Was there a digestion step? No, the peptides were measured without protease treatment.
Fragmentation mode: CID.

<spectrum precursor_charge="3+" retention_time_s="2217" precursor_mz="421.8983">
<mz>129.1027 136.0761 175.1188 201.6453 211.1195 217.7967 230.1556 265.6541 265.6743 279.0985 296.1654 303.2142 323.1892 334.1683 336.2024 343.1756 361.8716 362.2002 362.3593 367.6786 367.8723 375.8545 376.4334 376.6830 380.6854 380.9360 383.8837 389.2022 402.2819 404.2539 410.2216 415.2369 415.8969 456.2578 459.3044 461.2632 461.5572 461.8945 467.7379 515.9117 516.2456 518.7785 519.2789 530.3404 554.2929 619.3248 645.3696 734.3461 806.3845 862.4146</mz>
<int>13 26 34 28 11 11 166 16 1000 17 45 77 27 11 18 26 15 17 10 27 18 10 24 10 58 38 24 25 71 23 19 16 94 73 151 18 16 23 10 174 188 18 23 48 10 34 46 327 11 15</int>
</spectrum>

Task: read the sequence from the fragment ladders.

Precursor (3+) at m/z 421.8983: neutral mass 1262.673 Da.

y series read C-terminus first; origin at water plus a proton (19.018):
y1 175.1188: +156.1010 = R
y2 303.2142: +128.0954 = K
y3 402.2819: +99.0677 = V
y4 459.3044: +57.0225 = G
y5 530.3404: +71.0360 = A
y6 645.3696: +115.0292 = D
The last y ion falls 618.31 short of MH+, which corresponds to an open gap

b ions: N-terminus first, starting mass one proton (1.007):
b 343.1756: +342.1683 = possibly R + W (order not shown)
b 456.2578: +113.0822 = L/I
b 619.3248: +163.0670 = Y
b 734.3461: +115.0213 = D
b 862.4146: +128.0685 = possibly Q, or A + G (order not shown)
The gap from the last b ion to the whole peptide (MH+, less water) is 383.26, which corresponds to an open gap

These steps get as far as [342.1683]LYDAGVKR, leaving the gaps open. L = Leu or Ile.

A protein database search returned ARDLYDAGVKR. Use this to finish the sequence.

342.1683: ARD, 342.165 by calculation
Its calculated mass is 1262.673 Da, and the precursor gives 1262.673.

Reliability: 99%
Peaks accounted for:
m/z 265.6743: y5(2+)
m/z 734.3461: b6
m/z 230.1556: y4(2+)
m/z 459.3044: y4
m/z 415.8969: prec-H2O(3+)
m/z 303.2142: y2
m/z 456.2578: b4
m/z 402.2819: y3
m/z 530.3404: y5
m/z 645.3696: y6
m/z 175.1188: y1
m/z 619.3248: b5
m/z 201.6453: y3(2+)
m/z 323.1892: y6(2+)
m/z 367.6786: b6(2+)
m/z 136.0761: imm Y
m/z 343.1756: b3
m/z 519.2789: y9(2+) iso1
m/z 518.7785: y9(2+)
m/z 461.2632: y8(2+)
m/z 279.0985: internal-YD
m/z 862.4146: b8
m/z 211.1195: b2-NH3